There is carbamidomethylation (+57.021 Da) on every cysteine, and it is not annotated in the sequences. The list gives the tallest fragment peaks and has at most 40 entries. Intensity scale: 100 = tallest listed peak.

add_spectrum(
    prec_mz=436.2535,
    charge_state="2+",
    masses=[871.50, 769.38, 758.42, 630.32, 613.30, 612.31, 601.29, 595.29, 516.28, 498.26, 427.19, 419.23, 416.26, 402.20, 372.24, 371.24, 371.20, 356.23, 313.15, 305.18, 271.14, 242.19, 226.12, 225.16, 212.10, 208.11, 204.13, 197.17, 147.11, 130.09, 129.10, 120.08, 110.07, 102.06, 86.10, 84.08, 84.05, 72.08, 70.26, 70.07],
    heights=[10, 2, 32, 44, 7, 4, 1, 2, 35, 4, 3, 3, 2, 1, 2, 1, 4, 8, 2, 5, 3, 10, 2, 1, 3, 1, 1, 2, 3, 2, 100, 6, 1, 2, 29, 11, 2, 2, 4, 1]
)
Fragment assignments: y1-H2O (129.10), y6 (630.32), y5 (516.28), y7 (758.42), immonium L/I (86.10), immonium K-NH3 (84.08), p (871.50), b2 (242.19), b3 (356.23), y6-NH3 (613.30), y3 (305.18), y6-H2O (612.31), y7-NH3 2+ (371.20), y5-H2O (498.26), int NP (212.10), int NPNT (427.19), y4 (419.23), y1 (147.11), int PNT (313.15), y1-NH3 (130.09), b2-NH3 (225.16), y2 (204.13), y4-NH3 (402.20), immonium P (70.07)
Possible identities:
#1 IKNPNTGK [0.99]
Error: +0.2 ppm
Cleavages seen: 7 of 7
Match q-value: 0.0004
Measured neutral mass: 870.492 Da
Order taken from the database: none

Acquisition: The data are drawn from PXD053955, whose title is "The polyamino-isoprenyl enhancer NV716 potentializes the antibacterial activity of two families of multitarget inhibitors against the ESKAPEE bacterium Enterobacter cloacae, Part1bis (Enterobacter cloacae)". The material is from Enterobacter cloacae. Sample details: strain: ATCC 23355; material: cell lysate; extract: streptavidin enrichment of click-labelled proteins. The digesting enzyme was trypsin. The data come from Q Exactive Plus. Peaks come from MaxQuant's processed lists, in which most multiply charged fragments are given as 1+.